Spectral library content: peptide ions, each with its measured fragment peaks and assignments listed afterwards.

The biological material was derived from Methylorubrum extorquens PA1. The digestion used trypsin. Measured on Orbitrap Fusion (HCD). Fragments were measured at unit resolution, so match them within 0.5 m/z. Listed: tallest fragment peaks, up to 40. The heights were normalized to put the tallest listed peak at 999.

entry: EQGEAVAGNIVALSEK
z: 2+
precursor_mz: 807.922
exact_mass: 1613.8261
Mz: [129.18, 147.17, 187.11, 240.06, 258.16, 298.14, 312.22, 357.09, 363.17, 367.16, 426.19, 427.19, 429.06, 476.37, 479.15, 497.31, 546.41, 547.42, 548.15, 570.50, 614.49, 646.43, 664.23, 677.35, 737.05, 743.75, 749.29, 798.82, 801.75, 911.53, 915.88, 930.65, 931.57, 1001.58, 1002.57, 1083.98, 1100.65, 1101.65, 1171.76, 1357.84]
RelativeIntensity: [355, 307, 163, 603, 983, 191, 169, 157, 254, 162, 418, 190, 206, 175, 173, 487, 161, 306, 240, 172, 186, 166, 225, 188, 223, 176, 196, 171, 223, 190, 195, 760, 165, 999, 379, 156, 468, 208, 188, 259]
ion: ["y1-H2O", "y1", null, "b2-H2O", "b2", "b3-NH3", null, null, "y3", null, "b4-H2O", null, null, "y4", null, "b5-H2O", null, "y5", null, null, "b6", "y6", null, null, null, "y15++", null, "prec-H2O++", null, null, null, "y9", "y9 isotope", "y10", "y10 isotope", null, "y11", "y11 isotope", "y12", "y14"]
Assignment confidence: 0.99